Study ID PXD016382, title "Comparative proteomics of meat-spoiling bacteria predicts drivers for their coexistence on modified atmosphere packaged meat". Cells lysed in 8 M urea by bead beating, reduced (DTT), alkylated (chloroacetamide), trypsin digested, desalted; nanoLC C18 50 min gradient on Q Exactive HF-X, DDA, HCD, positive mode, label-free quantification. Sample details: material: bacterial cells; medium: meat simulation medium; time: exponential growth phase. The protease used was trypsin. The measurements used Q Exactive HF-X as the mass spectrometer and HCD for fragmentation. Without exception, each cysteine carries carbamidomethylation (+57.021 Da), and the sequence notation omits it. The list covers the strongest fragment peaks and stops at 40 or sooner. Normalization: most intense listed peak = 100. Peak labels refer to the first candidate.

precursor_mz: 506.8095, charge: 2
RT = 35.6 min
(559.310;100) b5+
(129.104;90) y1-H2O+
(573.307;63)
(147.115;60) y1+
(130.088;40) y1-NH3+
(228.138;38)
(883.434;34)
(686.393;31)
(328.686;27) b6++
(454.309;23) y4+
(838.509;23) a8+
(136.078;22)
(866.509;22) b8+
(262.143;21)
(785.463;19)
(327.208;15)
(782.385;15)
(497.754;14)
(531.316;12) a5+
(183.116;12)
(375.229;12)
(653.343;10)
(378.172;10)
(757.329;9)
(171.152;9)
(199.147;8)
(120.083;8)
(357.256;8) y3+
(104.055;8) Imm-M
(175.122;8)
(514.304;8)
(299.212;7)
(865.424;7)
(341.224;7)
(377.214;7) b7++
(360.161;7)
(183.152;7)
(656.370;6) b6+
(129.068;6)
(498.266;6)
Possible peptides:
1. RIASMPPLK: secure
PTMs: none
Calculated monoisotopic mass: 1011.5899 Da
Matched intensity: 51%
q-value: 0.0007
Neutral mass: 1011.604 Da
Likely co-fragmented peptide: GAVVLPNGTGK (2+), giving b2+ (129.068), b3+ (228.138), b4+ (327.208), y6+ (573.307), y7+ (686.393), y8+ (785.463)